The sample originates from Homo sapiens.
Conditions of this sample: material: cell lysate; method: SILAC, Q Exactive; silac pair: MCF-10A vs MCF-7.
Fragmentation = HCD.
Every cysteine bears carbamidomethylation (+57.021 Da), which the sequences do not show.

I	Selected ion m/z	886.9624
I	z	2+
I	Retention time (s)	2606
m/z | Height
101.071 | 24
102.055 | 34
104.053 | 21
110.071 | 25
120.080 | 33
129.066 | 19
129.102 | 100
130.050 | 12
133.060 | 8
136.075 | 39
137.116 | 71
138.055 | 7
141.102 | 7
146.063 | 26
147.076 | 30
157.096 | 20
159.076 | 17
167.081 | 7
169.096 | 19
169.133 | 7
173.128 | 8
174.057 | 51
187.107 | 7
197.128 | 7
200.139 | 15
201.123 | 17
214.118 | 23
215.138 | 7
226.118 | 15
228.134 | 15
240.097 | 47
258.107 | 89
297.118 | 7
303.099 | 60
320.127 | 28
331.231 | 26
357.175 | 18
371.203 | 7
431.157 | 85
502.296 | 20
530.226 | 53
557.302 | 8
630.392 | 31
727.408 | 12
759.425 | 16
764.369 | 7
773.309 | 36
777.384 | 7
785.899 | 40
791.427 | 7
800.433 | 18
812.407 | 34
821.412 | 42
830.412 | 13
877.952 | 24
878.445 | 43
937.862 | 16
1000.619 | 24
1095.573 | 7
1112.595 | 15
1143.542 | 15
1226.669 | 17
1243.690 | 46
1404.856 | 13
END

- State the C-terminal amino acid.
  Leucine or isoleucine, symbol L/I.

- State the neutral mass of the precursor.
  1771.910 Da, calculated as (m/z − 1.00728) × 2.

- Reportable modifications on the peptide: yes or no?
  Yes. Present: acetylation on the N-terminus.

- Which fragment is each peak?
  imm. Q (101.071), imm. E (102.055), imm. M (104.053), a1 (146.063), b1 (174.057), int(KA) (200.139), int(VN) (214.118), int(QV) (228.134), int(EQ-H2O) (240.097), int(EQ) (258.107), b2 (303.099), y3 (331.231), int(EQV) (357.175), int(GNKA) (371.203), b3 (431.157), y5 (502.296), b4 (530.226), y6 (630.392), y7 (759.425), b6 (773.309), b13-NH3²⁺ (777.384), b13²⁺ (785.899), y14-H2O²⁺ (791.427), y14²⁺ (800.433), b14-H2O²⁺ (812.407), b14²⁺ (821.412), parent-H2O²⁺ (877.952), parent-NH3²⁺ (878.445), y9 (1000.619), y11-NH3 (1226.669), y11 (1243.690)

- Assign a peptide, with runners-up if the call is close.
  [+42.0106]-MEQVNELKEKGNKAL
Chance of being right: 99%
Alternative assignments: none

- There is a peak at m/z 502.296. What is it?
  m/z 502.296 represents y5, namely the last 5 residues (GNKAL), charge 1+.

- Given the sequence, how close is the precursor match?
  The calculated m/z is 886.9642, so the error is -2.0 ppm.

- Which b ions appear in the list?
  b1, b2, b3, b4, b6, b13 and b14.